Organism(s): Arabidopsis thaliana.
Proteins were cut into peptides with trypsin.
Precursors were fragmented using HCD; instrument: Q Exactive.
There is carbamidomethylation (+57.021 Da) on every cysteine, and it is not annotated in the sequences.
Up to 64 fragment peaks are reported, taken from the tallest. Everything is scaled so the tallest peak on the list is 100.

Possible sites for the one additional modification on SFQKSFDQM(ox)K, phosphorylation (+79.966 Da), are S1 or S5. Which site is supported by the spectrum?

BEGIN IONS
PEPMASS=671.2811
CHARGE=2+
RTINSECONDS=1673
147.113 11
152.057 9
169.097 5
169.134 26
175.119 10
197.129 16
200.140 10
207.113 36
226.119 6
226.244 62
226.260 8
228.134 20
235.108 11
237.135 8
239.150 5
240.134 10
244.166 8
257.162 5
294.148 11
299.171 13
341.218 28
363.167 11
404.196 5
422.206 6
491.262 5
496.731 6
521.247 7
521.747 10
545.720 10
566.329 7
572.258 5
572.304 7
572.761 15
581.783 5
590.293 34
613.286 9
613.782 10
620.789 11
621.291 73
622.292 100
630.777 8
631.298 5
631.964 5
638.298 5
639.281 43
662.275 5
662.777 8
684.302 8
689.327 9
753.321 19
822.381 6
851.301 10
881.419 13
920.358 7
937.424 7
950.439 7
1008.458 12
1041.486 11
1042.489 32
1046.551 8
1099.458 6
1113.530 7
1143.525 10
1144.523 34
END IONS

When tested against b2 at 235.108, b3 at 363.167 and y6 at 851.301, the placement at S5 holds and the placement at S1 does not. Localized to S5: SFQKS(ph)FDQM(ox)K.

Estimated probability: 99%
Fragment ions: precursor-98^2+ at 622.292 | precursor-64^2+ at 639.281 | a2 at 207.113 | y6-98 at 753.321 | y7-98 at 881.419 | y1 at 147.113 | y2 at 294.148 | b2 at 235.108 | b3 at 363.167 | y6 at 851.301 | y8-17^2+ at 545.720 | y5 at 684.302 | b7 at 920.358 | b8-98 at 950.439 | y3 at 422.206 | b7-98 at 822.381 | b4 at 491.262 | y3-18 at 404.196 | precursor-18^2+ at 662.275